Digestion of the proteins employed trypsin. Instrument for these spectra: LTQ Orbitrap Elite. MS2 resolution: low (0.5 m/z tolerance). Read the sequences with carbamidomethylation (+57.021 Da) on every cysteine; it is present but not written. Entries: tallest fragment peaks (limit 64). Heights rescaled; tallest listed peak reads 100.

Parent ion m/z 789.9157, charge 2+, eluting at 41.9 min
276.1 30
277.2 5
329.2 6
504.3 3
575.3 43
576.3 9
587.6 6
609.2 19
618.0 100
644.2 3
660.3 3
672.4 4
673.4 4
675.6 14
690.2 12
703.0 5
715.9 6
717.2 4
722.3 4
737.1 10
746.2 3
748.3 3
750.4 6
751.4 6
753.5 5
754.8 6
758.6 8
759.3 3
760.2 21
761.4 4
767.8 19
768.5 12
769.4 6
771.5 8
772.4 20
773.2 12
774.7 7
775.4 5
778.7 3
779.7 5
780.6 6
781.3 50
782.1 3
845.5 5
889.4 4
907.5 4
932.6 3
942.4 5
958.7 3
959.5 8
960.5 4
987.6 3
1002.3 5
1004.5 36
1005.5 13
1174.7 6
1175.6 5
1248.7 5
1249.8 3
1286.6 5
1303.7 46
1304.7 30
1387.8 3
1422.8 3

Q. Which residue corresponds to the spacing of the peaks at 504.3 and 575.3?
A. Observed difference: 71.0. Matching residue: alanine (A). Residue mass: 71.0.

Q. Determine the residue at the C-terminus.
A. R, arginine.

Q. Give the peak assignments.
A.
m/z 276.1: y2+
m/z 504.3: y4+
m/z 575.3: y5+
m/z 690.2: y6+
m/z 959.5: y8+
m/z 618.0: y10++
m/z 675.6: y11++
m/z 889.4: b7+
m/z 1004.5: b8+
m/z 1174.7: b10+
m/z 1303.7: b11+
m/z 672.4: y6-H2O+
m/z 942.4: y8-NH3+
m/z 987.6: b8-NH3+
m/z 1286.6: b11-NH3+
m/z 1387.8: b12-NH3+
m/z 781.3: precursor-H2O++
m/z 576.3: y5+ iso1
m/z 960.5: y8+ iso1
m/z 1005.5: b8+ iso1
m/z 1175.6: b10+ iso1
m/z 1304.7: b11+ iso1

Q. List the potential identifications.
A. KTDQFLRDAVETR (confidence 0.99)

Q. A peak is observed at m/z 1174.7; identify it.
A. The ion at m/z 1174.7 is b10+, corresponding to the first 10 residues (KTDQFLRDAV), charge 1+.

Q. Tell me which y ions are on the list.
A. y2, y4, y5, y6, y8, y10 and y11.

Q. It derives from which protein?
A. Ubiquinone biosynthesis protein COQ9, mitochondrial (Coq9, Q8K1Z0), residues 172 to 184.

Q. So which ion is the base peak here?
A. Ion: y10++. m/z: 618.0. Corresponds to the last 10 residues (QFLRDAVETR), charge 2+.